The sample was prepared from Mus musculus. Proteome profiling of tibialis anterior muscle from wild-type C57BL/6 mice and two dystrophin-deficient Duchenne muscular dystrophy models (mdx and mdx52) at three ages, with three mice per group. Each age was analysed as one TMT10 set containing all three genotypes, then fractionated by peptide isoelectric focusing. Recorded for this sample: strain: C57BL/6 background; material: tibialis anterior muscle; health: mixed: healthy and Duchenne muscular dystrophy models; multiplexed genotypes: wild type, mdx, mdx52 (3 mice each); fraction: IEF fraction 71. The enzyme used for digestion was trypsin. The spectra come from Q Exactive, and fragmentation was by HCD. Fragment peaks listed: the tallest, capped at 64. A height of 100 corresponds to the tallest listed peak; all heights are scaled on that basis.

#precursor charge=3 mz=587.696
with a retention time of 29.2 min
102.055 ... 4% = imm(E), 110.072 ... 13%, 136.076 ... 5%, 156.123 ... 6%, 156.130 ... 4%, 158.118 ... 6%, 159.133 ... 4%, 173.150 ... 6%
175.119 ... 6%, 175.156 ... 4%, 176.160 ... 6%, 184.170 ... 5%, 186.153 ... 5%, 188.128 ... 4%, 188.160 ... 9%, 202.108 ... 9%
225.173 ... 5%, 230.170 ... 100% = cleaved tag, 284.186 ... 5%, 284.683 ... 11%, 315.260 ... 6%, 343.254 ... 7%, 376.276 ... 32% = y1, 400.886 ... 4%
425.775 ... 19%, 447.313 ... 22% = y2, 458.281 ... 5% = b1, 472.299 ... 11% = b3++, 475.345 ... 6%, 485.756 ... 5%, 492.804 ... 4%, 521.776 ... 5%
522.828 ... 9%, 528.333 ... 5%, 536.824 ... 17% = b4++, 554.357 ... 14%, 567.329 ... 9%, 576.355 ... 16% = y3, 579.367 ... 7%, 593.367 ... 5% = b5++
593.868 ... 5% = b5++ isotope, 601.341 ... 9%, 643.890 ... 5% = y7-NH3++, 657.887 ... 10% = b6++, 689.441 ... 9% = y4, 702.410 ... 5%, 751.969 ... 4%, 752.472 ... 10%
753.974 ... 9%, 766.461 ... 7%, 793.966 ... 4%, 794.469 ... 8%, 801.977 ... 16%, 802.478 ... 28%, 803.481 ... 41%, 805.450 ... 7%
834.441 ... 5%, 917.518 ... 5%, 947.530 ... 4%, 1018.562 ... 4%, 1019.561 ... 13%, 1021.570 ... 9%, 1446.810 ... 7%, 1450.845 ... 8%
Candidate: (+229.16)-K(+100.02)K(+229.16)QELEAK(+229.16) - 90%
Formula: C70[13C]12H140N15[15N]3O23
Theoretical neutral mass: 1760.0652 Da
Intensity explained: 37%
Bonds covered: 6 of 7
Protein's organism: Mus musculus
Measured neutral mass: 1760.066 Da